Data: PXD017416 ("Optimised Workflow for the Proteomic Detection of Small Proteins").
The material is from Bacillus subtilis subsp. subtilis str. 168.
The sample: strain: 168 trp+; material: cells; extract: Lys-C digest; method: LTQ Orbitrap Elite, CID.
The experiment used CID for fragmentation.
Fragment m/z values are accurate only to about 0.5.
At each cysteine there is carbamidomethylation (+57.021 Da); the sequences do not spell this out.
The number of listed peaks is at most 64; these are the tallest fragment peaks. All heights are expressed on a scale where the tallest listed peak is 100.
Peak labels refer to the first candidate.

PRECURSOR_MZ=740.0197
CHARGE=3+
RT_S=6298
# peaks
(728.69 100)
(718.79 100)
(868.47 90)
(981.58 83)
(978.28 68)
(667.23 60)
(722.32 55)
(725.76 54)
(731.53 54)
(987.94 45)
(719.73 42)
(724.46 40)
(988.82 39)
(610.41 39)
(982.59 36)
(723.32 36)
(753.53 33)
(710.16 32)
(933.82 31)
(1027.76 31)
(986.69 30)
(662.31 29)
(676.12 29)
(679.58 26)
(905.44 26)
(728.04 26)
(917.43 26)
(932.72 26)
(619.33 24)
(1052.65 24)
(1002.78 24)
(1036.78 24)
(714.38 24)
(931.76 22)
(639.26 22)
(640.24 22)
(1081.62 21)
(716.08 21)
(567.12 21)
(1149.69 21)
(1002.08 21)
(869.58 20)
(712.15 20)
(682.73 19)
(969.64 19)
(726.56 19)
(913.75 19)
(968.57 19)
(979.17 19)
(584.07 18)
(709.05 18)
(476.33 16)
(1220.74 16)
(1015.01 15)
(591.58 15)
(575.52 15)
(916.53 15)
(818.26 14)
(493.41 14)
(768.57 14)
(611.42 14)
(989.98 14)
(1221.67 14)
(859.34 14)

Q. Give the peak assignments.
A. 476.33 y4; 639.26 y5 +Y; 753.53 y6 +N; 868.47 y7 +D; 981.58 y8 +L; 1052.65 y9 +A; 1002.08 y18^2+; 859.34 b8; 916.53 b9 +G; 584.07 b11^2+ +SY; 619.33 b12^2+ +A; 676.12 b13^2+ +L; 1027.76 b19-H2O^2+; 1036.78 b19^2+ or y19-H2O^2+; 869.58 y7 iso1; 982.59 y8 iso1

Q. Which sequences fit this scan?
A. QSGLGREMGSYALDNYTEVK
Confidence: 0.99

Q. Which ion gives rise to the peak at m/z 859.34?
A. mz=859.34; ion=b8; description=the first 8 residues (QSGLGREM), charge 1+

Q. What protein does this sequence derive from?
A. Putative aldehyde dehydrogenase DhaS (dhaS, O34660), residues 468 to 487.

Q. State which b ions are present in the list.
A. b8, b9, b11, b12 and b13.